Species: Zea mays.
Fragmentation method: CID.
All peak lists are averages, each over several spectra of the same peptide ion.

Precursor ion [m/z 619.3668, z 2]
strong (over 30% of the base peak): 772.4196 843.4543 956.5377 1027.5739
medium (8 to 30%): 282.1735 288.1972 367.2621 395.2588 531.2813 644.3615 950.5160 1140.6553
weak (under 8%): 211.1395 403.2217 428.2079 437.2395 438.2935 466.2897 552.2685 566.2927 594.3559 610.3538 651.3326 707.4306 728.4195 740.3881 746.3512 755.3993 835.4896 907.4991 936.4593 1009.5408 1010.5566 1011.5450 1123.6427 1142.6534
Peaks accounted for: 288.1972 y2; 403.2217 y3; 531.2813 y4; 644.3615 y5; 772.4196 y6; 843.4543 y7; 956.5377 y8; 1027.5739 y9; 1140.6553 y10; 211.1395 b2; 282.1735 b3; 395.2588 b4; 466.2897 b5; 594.3559 b6; 707.4306 b7; 835.4896 b8; 950.5160 b9; 755.3993 y6-17; 1010.5566 y9-17; 367.2621 a4; 438.2935 a5; 610.3538 p-18^2+; 1011.5450 y9-17 isotope
Suggested sequence: PLALAQLQDLR (99%)
Mods: none
Formula: C55H96N16O16
Calculated monoisotopic mass: 1236.7190 Da
Intensity explained: 91%
Bond coverage: 9 of 10
Order not fixed by the main ion series: L10-R11